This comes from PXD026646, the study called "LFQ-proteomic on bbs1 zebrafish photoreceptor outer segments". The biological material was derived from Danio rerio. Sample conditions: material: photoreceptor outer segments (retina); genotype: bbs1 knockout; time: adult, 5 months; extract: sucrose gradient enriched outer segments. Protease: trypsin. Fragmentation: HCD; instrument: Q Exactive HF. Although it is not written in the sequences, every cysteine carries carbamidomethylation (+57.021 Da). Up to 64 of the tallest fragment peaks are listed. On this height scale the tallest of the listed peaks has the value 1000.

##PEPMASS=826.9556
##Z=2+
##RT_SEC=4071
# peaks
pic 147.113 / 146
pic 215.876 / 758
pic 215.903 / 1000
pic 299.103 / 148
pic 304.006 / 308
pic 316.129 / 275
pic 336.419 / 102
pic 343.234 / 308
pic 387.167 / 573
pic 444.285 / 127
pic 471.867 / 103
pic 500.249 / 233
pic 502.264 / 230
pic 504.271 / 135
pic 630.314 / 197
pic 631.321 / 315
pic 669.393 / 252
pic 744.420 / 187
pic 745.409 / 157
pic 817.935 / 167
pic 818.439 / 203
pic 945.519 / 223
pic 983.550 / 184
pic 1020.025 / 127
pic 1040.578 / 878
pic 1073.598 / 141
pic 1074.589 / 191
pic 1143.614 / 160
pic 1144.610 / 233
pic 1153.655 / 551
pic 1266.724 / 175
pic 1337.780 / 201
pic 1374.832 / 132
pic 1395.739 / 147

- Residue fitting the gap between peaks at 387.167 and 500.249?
  Gap: 113.082 | Match: leucine or isoleucine (L/I) | Residue mass: 113.084

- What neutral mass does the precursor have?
  1651.897 Da; that is (m/z − 1.00728) times 2.

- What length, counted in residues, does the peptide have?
  Residue count: 15.

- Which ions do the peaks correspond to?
  147.113 (y1), 316.129 (b2), 343.234 (y3), 387.167 (b3), 444.285 (y4), 500.249 (b4), 669.393 (y13++), 818.439 (precursor-NH3++), 983.550 (y9), 1040.578 (y10), 1153.655 (y11), 1337.780 (y13)

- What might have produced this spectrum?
  WEALIGSTHTITPVK, probability 99%

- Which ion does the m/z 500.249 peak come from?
  Peak m/z 500.249 -> b4: the first 4 residues (WEAL), charge 1+.

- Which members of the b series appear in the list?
  b2, b3 and b4.